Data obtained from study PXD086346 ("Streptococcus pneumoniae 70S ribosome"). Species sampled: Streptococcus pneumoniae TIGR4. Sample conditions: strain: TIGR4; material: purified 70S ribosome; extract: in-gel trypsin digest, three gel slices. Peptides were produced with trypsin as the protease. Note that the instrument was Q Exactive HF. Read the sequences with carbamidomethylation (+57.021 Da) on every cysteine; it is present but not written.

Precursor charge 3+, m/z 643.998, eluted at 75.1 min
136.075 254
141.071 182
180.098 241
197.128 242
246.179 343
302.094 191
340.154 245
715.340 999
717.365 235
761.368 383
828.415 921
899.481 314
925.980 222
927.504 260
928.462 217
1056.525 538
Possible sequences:
1. TNRVEDLVEIGDEVDVK (0.90)
Modified residues: none
Molecular formula: C81H136N22O32
Calculated mass: 1928.9691 Da
Intensity explained: 60%
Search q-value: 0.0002
Species: Streptococcus pneumoniae
Neutral mass: 1928.972 Da
Order taken from the database: T1-D6, G11-D15, V16-K17
Peak assignments:
136.075 254 unassigned
141.071 182 unassigned
180.098 241 unassigned
197.128 242 unassigned
246.179 343 y2
302.094 191 unassigned
340.154 245 unassigned
715.340 999 b6
717.365 235 unassigned
761.368 383 y7
828.415 921 b7
899.481 314 unassigned
925.980 222 unassigned
927.504 260 b8
928.462 217 unassigned
1056.525 538 b9